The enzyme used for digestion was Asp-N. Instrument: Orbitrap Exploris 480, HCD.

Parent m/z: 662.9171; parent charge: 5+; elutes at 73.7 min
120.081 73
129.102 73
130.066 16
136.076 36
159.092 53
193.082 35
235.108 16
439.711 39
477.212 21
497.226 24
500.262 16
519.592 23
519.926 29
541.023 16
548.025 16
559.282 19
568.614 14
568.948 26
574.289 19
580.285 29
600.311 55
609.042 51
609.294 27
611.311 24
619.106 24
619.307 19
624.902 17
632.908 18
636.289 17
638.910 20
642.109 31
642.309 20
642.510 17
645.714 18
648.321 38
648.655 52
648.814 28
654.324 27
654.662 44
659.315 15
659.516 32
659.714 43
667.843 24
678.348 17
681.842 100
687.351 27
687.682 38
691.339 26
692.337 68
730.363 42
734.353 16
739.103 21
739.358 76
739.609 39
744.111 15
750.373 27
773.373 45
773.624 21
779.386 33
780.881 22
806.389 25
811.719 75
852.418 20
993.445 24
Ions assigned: 193.082 (y2) | 477.212 (y4) | 692.337 (y6) | 439.711 (y7++) | 993.445 (y8) | 497.226 (y8++) | 600.311 (b11++) | 681.842 (b12++) | 750.373 (b13++) | 519.592 (b14+++) | 852.418 (b15++) | 568.614 (b15+++) | 611.311 (b16+++) | 654.324 (b17+++) | 687.351 (b18+++) | 730.363 (b19+++) | 773.373 (b20+++) | 811.719 (b21+++) | 659.315 (prec-H2O^5) | 659.516 (prec-NH3^5) | 235.108 (internal FS) | 500.262 (internal SKHF) | 120.081 (F immonium) | 136.076 (Y immonium) | 159.092 (W immonium) | 519.926 (b14+++ 13C) | 568.948 (b15+++ 13C) | 654.662 (b17+++ 13C) | 659.714 (prec-NH3^5 13C) | 687.682 (b18+++ 13C)
Candidates, best first:
1) DSNSRRATTPLYHGFKEVEEN[+0.9840]WSKHFSS (confidence 95%)
Modifications: deamidation on N21; Theoretical neutral mass: 3309.5439 Da; Precursor mass error: +1.6 ppm; Explained intensity: 55%; Backbone bonds with an ion: 14 of 27; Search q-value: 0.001; Observed mass: 3309.549 Da; Order taken from the database: D1-L11, S23-K24, H25-F26